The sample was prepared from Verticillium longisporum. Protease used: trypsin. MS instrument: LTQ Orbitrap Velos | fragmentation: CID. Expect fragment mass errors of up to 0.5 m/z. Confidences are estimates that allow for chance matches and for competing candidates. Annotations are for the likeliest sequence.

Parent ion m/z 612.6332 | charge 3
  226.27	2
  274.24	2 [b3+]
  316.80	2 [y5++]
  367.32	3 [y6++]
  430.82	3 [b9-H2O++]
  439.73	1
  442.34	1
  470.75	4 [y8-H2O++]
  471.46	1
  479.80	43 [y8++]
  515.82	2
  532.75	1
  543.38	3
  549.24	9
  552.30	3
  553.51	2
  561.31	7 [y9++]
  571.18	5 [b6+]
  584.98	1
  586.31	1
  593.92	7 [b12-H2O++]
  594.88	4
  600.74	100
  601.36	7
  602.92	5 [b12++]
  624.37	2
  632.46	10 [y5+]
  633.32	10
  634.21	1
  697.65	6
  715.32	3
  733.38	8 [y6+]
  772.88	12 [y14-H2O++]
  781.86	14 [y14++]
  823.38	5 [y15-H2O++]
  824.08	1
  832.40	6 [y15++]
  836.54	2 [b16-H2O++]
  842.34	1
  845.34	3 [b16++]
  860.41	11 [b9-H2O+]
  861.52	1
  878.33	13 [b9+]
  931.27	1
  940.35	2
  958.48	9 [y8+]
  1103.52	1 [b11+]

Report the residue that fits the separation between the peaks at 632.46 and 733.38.
With a residue mass of 101.05, threonine (T) matches the gap of 100.92.

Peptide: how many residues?
Peptide length = 17 residues.

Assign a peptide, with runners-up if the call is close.
TATPAEGSYPQTPM(+15.99)QLK, 0.99

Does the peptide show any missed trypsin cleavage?
No, none.

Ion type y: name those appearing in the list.
y5, y6, y8, y9, y14 and y15.

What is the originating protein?
GH16 domain-containing protein (BN1708_014524, A0A0G4LWE0), residues 415 to 431 (not unique: other genes encoding it, 4).

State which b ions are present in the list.
b3, b6, b9, b11, b12 and b16.